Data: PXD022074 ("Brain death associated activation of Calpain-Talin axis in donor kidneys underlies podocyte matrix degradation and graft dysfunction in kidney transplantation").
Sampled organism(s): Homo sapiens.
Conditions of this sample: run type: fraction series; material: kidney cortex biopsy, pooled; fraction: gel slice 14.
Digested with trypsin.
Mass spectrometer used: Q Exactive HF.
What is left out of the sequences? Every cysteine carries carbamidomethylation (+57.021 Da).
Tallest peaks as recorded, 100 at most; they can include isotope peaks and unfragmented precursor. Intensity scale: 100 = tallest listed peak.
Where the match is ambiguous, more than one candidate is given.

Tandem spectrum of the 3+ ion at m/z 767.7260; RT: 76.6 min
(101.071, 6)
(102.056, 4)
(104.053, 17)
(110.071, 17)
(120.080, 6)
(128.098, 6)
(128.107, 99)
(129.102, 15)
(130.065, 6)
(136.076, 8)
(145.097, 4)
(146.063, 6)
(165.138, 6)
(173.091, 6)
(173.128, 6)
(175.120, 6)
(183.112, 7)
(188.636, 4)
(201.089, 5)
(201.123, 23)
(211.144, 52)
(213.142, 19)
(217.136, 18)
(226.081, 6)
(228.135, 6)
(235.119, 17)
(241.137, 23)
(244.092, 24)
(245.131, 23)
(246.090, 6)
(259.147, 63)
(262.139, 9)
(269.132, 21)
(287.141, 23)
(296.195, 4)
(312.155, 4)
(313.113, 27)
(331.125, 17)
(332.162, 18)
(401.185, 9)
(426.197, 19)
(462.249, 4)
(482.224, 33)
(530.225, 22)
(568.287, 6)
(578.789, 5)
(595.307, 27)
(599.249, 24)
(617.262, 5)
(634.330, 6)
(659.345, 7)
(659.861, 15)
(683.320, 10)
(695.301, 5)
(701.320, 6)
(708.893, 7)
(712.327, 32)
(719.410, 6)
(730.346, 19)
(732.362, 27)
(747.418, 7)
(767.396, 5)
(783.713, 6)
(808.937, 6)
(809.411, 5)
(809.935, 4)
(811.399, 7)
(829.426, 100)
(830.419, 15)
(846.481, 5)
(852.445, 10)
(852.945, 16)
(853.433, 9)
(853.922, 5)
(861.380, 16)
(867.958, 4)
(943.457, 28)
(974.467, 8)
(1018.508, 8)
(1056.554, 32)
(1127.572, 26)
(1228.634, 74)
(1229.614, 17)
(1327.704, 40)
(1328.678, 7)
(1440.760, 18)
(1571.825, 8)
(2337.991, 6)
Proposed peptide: [+42.0106]-LMNESLMLVTALNPHIGYDK [0.85]
Elemental formula: C102H165N25O31S2
Calculated monoisotopic mass: 2300.1545 Da
Share of listed intensity explained: 74%
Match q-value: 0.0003
Source protein: Fumarate hydratase, mitochondrial (FH, P07954)
Protein's organism: Homo sapiens
Neutral mass: 2300.156 Da
Peak annotations: 102.06 immonium E, 104.05 immonium M, 110.07 immonium H, 128.11 a1, 129.10 y1-H2O, 136.08 immonium Y, 145.10 int TA-CO, 173.09 int TA, 173.13 int SL-CO, 183.11 int SL-H2O, 201.12 int SL, 217.14 int LM-CO, 226.08 int NE-H2O, 228.14 int LN, 235.12 int PH, 244.09 int NE, 245.13 int LM, 246.09 int MN, 259.15 a2, 262.14 y2, 269.13 b2-H2O, 287.14 b2, 313.11 int NES-H2O, 331.13 int NES, 332.16 int SLM, 401.19 b3, 482.22 y4, 530.23 b4, 568.29 int PHIGY, 595.31 y5, 599.25 b5-H2O, 617.26 b5, 634.33 y17 3+, 712.33 b6-H2O, 730.35 b6, 732.36 y6, 811.40 y7-H2O, 829.43 y7, 853.92 b15 2+, 861.38 b7, 943.46 y8, 974.47 b8, 1056.55 y9, 1127.57 y10, 1228.63 y11, 1327.70 y12, 1440.76 y13, 1571.83 y14